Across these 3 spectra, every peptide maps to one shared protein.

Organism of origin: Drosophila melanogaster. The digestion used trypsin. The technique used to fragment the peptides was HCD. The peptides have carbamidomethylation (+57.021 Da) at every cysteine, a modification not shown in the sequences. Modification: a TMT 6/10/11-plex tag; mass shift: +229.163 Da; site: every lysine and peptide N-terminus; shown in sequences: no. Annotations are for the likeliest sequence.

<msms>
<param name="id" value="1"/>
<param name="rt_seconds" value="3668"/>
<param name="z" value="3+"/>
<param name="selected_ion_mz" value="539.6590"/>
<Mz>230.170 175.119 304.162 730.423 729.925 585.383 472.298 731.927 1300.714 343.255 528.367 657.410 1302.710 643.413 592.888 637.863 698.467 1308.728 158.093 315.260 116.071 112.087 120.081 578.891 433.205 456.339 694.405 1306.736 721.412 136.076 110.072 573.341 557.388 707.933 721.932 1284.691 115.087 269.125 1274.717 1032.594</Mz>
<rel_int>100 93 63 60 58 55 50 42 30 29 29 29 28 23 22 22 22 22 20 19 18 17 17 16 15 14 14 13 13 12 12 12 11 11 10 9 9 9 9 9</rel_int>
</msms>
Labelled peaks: 230.170: cleaved tag, 175.119: y1, 304.162: y2, 585.383: b3, 472.298: b2, 343.255: b1, 528.367: b5++, 657.410: b7++, 592.888: b6++, 637.863: y8++, 698.467: b4, 158.093: y1-NH3, 315.260: a1, 112.087: imm. R-NH3, 433.205: y3, 573.341: y7++, 557.388: a3, 721.932: b8++, 1274.717: y8, 1032.594: y6
Proposed sequence: IEIIKEEER [secure]

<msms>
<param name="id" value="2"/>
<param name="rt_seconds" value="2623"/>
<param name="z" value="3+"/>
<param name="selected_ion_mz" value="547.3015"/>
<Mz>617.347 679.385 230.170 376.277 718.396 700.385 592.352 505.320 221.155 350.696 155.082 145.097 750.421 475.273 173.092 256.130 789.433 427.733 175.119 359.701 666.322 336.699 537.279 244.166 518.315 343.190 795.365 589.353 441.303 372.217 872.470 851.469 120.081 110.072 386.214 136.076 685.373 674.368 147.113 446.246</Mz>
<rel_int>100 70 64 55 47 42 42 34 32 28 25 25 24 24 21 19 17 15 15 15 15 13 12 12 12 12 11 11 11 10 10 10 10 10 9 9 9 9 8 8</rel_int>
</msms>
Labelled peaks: 617.347: b5, 679.385: y4, 230.170: cleaved tag, 376.277: y1, 718.396: b6, 700.385: b6-H2O, 592.352: y3, 505.320: y2, 155.082: internal AT-H2O, 145.097: internal AT-CO, 750.421: y5, 475.273: b3, 173.092: internal AT, 789.433: b7, 589.353: a5, 872.470: b8-H2O, 851.469: y6
Proposed sequence: ASSAATATASSEK [secure]

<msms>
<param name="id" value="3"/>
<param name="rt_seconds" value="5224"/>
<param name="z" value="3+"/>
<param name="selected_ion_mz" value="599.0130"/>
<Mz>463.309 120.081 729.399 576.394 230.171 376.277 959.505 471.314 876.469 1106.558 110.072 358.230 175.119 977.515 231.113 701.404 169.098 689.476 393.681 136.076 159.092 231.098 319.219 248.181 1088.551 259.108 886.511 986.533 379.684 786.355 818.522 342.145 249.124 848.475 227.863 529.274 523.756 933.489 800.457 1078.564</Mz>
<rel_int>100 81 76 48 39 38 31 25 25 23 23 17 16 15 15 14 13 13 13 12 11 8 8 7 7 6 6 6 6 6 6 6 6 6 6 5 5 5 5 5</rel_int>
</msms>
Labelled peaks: 463.309: y2, 120.081: imm. F, 729.399: b4, 576.394: y3, 230.171: cleaved tag, 376.277: y1, 959.505: b6-H2O, 471.314: b2, 876.469: b5, 1106.558: b7, 358.230: b1, 977.515: b6, 231.113: internal FT-H2O, 701.404: a4, 689.476: y4, 231.098: internal TE, 1088.551: b7-H2O, 818.522: y5, 249.124: internal FT, 848.475: a5, 1078.564: a7
Proposed sequence: QLEEFTELLSK [secure]

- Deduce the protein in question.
  Mitochondrial proton/calcium exchanger protein (Letm1, P91927).

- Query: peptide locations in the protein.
  ASSAATATASSEK (134-146), IEIIKEEER (493-501), QLEEFTELLSK (730-740).

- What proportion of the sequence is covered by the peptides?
  3% coverage, from 33 of 1013 residues.